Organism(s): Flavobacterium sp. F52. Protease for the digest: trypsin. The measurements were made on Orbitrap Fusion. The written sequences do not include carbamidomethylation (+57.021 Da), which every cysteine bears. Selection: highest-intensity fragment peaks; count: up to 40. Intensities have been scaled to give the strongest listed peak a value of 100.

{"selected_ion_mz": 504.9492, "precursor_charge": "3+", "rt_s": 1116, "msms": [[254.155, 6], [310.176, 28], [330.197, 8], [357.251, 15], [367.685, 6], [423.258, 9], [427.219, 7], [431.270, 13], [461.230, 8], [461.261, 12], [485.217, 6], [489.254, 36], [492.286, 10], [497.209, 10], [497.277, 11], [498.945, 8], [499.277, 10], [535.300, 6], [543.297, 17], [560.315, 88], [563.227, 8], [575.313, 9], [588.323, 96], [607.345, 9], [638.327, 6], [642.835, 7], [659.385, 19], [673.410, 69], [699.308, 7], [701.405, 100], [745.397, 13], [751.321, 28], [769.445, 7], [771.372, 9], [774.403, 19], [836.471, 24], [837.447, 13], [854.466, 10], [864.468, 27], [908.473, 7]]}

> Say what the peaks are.
431.27 = y3 +QKR | 560.32 = y4 +E | 659.39 = y5 +V | 330.20 = y5^2+ | 774.40 = y6 +D | 543.30 = y9^2+ +PLT | 607.35 = y10^2+ +K | 854.47 = b8 | 837.45 = b8-NH3 | 498.95 = parent-H2O^3+ | 499.28 = parent-NH3^3+ | 427.22 = int. PLTD

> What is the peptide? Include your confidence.
EGLKPLTDVEQKR 99%
Likely interfering peptide: RFNAVIYK, 2+, precursor 505.79. Ions: 310.18 = y2 | 423.26 = y3 | 489.25 = b4 | 588.32 = b5 | 701.41 = b6 | 864.47 = b7